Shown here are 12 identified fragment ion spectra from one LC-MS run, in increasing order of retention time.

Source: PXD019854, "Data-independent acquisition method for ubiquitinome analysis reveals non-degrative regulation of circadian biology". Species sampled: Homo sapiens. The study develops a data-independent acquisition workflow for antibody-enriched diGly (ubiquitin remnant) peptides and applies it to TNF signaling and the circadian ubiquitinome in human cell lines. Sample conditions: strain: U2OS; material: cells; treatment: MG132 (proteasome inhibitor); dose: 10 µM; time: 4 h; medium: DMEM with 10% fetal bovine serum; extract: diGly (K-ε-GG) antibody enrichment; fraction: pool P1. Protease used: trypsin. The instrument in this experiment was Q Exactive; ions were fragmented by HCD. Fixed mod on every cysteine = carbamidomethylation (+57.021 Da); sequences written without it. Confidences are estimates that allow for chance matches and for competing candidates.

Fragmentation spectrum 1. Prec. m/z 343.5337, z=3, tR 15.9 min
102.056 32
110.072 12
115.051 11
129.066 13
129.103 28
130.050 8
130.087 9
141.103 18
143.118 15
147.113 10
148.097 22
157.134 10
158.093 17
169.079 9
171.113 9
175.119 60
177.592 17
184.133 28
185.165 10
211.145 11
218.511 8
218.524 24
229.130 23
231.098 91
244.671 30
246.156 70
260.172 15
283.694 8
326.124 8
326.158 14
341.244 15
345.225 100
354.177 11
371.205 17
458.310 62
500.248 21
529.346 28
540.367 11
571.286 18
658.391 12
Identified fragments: 345.225 (y(3)); 246.156 (y(2)); 458.310 (y(4)); 175.119 (y(1)); 102.056 (imm(E)); 529.346 (y(5)); 229.130 (y(2)-NH3); 500.248 (b(3)); 571.286 (b(4)); 177.592 (b(2)-NH3++); 158.093 (y(1)-NH3); 371.205 (b(2)); 143.118 (int(VA-CO)); 658.391 (y(6)); 354.177 (b(2)-NH3); 171.113 (int(VA))
Candidate: K[GG]QEALVAR (0.99)
Taxon: Homo sapiens

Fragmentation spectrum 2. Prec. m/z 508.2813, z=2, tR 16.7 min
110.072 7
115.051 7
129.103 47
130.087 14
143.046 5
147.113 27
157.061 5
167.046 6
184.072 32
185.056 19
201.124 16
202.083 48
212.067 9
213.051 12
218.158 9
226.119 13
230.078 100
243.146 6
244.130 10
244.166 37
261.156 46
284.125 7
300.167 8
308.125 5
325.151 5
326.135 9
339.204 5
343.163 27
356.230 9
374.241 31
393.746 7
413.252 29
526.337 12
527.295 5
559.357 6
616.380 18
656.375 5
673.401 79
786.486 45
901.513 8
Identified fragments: 230.078 (b(2)); 673.401 (y(5)); 202.083 (a(2)); 129.103 (y(1)-H2O); 261.156 (y(2)); 786.486 (y(6)); 374.241 (y(3)); 413.252 (int(LGK[GG])); 343.163 (b(3)); 147.113 (y(1)); 616.380 (y(4)); 130.087 (y(1)-NH3); 213.051 (b(2)-NH3); 526.337 (int(LGK[GG]I)); 244.130 (y(2)-NH3); 356.230 (y(3)-H2O); 212.067 (b(2)-H2O); 326.135 (b(3)-NH3); 901.513 (y(7)); 300.167 (int(GK[GG])); 393.746 (y(6)++); 243.146 (y(2)-H2O); 325.151 (b(3)-H2O); 656.375 (y(5)-NH3); 527.295 (int(GK[GG]IN))
Candidate: NDLGK[GG]INK (0.99)
Taxon: Homo sapiens

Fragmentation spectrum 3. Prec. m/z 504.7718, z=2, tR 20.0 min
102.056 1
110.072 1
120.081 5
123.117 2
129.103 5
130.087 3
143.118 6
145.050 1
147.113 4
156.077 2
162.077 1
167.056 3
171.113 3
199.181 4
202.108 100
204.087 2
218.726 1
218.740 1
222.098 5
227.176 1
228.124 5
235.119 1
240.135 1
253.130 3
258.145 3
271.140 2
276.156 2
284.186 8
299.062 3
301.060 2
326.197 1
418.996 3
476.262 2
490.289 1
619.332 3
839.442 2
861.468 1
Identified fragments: 120.081 (imm(F)); 129.103 (y(1)-H2O); 147.113 (y(1)); 619.332 (y(5)); 258.145 (y(2)-H2O); 130.087 (y(1)-NH3); 276.156 (y(2)); 102.056 (imm(E)); 490.289 (y(4)); 861.468 (y(6))
Candidate: FK[GG]ETIEK (0.90)
Taxon: Homo sapiens

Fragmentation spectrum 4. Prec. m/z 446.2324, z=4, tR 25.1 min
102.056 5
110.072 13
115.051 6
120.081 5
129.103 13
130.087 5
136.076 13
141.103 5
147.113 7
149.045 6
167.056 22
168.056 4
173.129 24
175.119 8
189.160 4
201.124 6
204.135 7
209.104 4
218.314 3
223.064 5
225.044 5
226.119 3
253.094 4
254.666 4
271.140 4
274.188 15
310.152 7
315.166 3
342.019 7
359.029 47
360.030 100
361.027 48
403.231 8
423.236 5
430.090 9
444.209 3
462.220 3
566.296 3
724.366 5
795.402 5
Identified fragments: 110.072 (imm(H)); 129.103 (y(1)-H2O); 147.113 (y(1)); 204.135 (y(2)); 310.152 (b(3)); 102.056 (imm(E)); 130.087 (y(1)-NH3); 423.236 (b(4)); 315.166 (y(3)-H2O); 444.209 (y(4)-H2O); 462.220 (y(4))
Candidate: TAHLITK[GG]ESPQEEGK (0.90)
Taxon: Homo sapiens

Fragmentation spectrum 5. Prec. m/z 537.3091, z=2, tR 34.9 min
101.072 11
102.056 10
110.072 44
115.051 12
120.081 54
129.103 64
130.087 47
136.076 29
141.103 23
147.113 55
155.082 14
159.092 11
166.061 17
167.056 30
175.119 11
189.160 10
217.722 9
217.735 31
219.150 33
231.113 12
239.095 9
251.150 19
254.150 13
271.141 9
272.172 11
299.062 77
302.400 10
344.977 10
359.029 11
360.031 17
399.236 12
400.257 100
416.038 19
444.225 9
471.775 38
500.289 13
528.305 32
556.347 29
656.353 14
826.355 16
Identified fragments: 400.257 (y(4)); 129.103 (y(1)-H2O); 147.113 (y(1)); 120.081 (imm(F)); 130.087 (y(1)-NH3); 528.305 (prec-H2O++); 556.347 (y(6)); 656.353 (b(5)-H2O); 254.150 (int(GVP)); 399.236 (int(K[GG]GV)); 101.072 (a(1))
Candidate: QFK[GG]GVPGVK (0.90)

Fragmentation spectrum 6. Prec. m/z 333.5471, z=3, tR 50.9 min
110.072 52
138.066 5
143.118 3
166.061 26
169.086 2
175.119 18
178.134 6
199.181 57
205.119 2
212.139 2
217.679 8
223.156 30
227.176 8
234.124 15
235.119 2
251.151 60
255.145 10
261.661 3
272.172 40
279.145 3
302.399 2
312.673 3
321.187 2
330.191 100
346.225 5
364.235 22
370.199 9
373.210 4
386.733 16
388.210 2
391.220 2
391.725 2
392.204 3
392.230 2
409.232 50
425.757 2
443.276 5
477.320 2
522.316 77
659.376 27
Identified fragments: 330.191 (y(5)++); 522.316 (y(4)); 251.151 (int(IH)); 199.181 (a(2)); 110.072 (imm(H)); 409.232 (y(3)); 272.172 (y(2)); 223.156 (int(IH-CO)); 659.376 (y(5)); 364.235 (b(6)++); 175.119 (y(1)); 386.733 (y(6)++); 255.145 (y(2)-NH3); 227.176 (b(2)); 443.276 (y(7)++); 261.661 (y(4)++); 392.204 (y(3)-NH3); 388.210 (int(HLH)); 235.119 (int(HP)); 477.320 (b(4)); 391.220 (y(3)-H2O); 205.119 (y(3)++)
Candidate: LLIHLHPR (0.99)
Taxon: Homo sapiens

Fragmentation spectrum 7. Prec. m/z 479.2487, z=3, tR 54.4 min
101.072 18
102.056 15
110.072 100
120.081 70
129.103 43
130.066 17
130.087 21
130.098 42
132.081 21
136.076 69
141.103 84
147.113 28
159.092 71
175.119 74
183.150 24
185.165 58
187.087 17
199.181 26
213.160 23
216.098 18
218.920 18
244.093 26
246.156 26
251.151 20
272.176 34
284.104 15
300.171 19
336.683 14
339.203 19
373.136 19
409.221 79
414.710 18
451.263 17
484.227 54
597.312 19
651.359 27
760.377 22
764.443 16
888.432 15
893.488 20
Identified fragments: 409.221 (y(3)); 175.119 (y(1)); 159.092 (imm(W)); 136.076 (imm(Y)); 272.176 (a(2)); 651.359 (y(4)); 246.156 (y(2)); 893.488 (y(6)); 300.171 (b(2)); 373.136 (int(NEE)); 764.443 (y(5)); 102.056 (imm(E))
Candidate: LWNEELK[GG]YAR (0.99)
Taxon: Homo sapiens

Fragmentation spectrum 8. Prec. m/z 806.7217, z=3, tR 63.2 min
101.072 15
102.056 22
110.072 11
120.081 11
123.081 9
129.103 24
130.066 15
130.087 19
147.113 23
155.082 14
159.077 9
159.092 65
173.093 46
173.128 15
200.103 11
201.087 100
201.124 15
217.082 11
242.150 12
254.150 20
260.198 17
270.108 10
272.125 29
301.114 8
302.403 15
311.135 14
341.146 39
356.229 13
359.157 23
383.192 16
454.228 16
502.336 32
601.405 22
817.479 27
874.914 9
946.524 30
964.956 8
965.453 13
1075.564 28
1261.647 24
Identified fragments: 201.087 (b(2)); 159.092 (imm(W)); 173.093 (a(2)); 341.146 (b(4)-H2O); 502.336 (y(3)); 946.524 (y(7)); 272.125 (b(3)); 1075.564 (y(8)); 817.479 (y(6)); 1261.647 (y(9)); 129.103 (y(1)-H2O); 359.157 (b(4)); 147.113 (y(1)); 102.056 (imm(E)); 601.405 (y(4)); 130.087 (y(1)-NH3); 260.198 (y(2)); 454.228 (b(5)-H2O); 201.124 (int(SI)); 173.128 (int(SI-CO)); 101.072 (imm(Q)); 356.229 (int(K[GG]L)); 965.453 (y(17)-NH3++); 242.150 (int(IQ)); 200.103 (int(QA)); 217.082 (int(ES)); 159.077 (int(AS)); 301.114 (int(GAGD)); 964.956 (y(17)-H2O++)
Candidate: AEASIQAGAGDGEWEESEVK[GG]LK (0.99)
Taxon: Homo sapiens

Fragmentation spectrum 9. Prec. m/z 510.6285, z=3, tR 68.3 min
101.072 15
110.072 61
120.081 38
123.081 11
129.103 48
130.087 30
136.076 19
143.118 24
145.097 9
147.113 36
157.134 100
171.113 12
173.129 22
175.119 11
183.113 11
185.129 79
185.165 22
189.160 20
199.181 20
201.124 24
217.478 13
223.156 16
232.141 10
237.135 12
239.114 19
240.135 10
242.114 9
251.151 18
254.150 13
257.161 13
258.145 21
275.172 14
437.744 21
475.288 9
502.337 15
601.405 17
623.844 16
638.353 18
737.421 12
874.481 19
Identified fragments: 157.134 (a(2)); 185.129 (b(2)); 110.072 (imm(H)); 129.103 (y(1)-H2O); 147.113 (y(1)); 130.087 (y(1)-NH3); 201.124 (int(VT)); 143.118 (int(AV-CO)); 173.129 (int(VT-CO)); 437.744 (y(7)++); 258.145 (y(2)-NH3); 136.076 (imm(Y)); 874.481 (y(7)); 251.151 (int(IH)); 638.353 (y(5)); 623.844 (y(11)++); 223.156 (int(IH-CO)); 101.072 (imm(Q)); 275.172 (y(2)); 257.161 (y(2)-H2O); 171.113 (int(AV)); 237.135 (int(HV)); 737.421 (y(6)); 183.113 (int(VT-H2O)); 475.288 (y(4))
Candidate: LAVTASIHVYSIQK (0.99)
Taxon: Homo sapiens

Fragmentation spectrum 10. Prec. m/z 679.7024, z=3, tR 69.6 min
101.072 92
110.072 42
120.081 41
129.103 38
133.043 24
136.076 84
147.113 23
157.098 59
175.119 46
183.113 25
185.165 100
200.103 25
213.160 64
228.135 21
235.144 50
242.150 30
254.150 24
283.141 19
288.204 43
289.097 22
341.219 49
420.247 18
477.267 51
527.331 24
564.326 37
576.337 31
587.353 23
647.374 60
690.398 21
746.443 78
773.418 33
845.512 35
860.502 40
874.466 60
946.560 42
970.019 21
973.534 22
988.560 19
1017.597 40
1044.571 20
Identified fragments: 874.466 (y(8)); 157.098 (b(2)); 175.119 (y(1)); 288.204 (y(2)); 110.072 (imm(H)); 129.103 (a(2)); 564.326 (int(LK[GG]HA)); 773.418 (y(7)); 133.043 (imm(C(cam))); 587.353 (y(5)); 289.097 (int(GAC)); 973.534 (y(9)); 228.135 (b(3)); 1044.571 (y(10))
Candidate: VGACILK[GG]HAVTGEAVELR (0.99)
Taxon: Homo sapiens

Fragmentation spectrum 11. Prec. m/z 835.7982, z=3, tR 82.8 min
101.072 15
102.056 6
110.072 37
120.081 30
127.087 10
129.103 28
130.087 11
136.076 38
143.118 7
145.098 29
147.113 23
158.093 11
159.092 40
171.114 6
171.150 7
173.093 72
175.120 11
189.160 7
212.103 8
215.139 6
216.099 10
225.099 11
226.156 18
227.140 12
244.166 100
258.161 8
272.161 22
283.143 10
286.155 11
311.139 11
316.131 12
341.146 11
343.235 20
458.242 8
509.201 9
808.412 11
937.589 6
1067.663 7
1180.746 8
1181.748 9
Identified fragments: 244.166 (y(2)); 173.093 (b(2)); 159.092 (imm(W)); 145.098 (a(2)); 129.103 (y(1)-H2O); 147.113 (y(1)); 272.161 (b(3)); 343.235 (y(3)); 226.156 (y(2)-H2O); 101.072 (imm(Q)); 227.140 (y(2)-NH3); 316.131 (int(WE)); 286.155 (int(VW)); 130.087 (y(1)-NH3); 341.146 (int(EGPG)); 1181.748 (y(9) M+1); 1180.746 (y(9)); 212.103 (int(GPG)); 458.242 (b(4)); 258.161 (int(VW-CO)); 143.118 (int(AV-CO)); 1067.663 (y(8)); 171.114 (int(AV)); 102.056 (imm(E))
Candidate: TAVWEEGPGGELVIQQK[GG]LLVPK (0.90)
Taxon: Homo sapiens

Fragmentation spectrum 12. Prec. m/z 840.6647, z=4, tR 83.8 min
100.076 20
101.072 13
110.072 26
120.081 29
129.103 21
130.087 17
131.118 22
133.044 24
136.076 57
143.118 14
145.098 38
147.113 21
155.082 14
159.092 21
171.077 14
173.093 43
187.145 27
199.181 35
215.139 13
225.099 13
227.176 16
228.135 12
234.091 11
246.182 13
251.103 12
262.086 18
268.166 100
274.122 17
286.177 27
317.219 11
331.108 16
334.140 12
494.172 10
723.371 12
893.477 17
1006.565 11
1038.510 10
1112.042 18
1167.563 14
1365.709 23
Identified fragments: 268.166 (b(3)-H2O); 136.076 (imm(Y)); 173.093 (b(2)); 145.098 (a(2)); 199.181 (int(IL-CO)); 120.081 (imm(F)); 286.177 (b(3)); 187.145 (int(TI-CO)); 110.072 (imm(H)); 133.044 (imm(C(cam))); 1365.709 (y(12)); 147.113 (y(1)); 129.103 (y(1)-H2O); 262.086 (int(CT)); 1112.042 (y(18)++); 274.122 (int(LC)); 893.477 (y(8)); 130.087 (y(1)-NH3); 227.176 (int(IL)); 155.082 (b(2)-H2O); 1167.563 (y(19)-NH3++); 101.072 (imm(Q)); 215.139 (int(TI)); 225.099 (int(SH)); 246.182 (y(2)); 251.103 (int(SY)); 228.135 (int(VQ)); 723.371 (y(6)); 1006.565 (y(9)); 234.091 (int(CT-CO)); 317.219 (y(3)); 1038.510 (y(17)++)
Candidate: ATILCTSYVQFK[GG]EDSHPFDLGLYNEAVK (0.90)
Taxon: Homo sapiens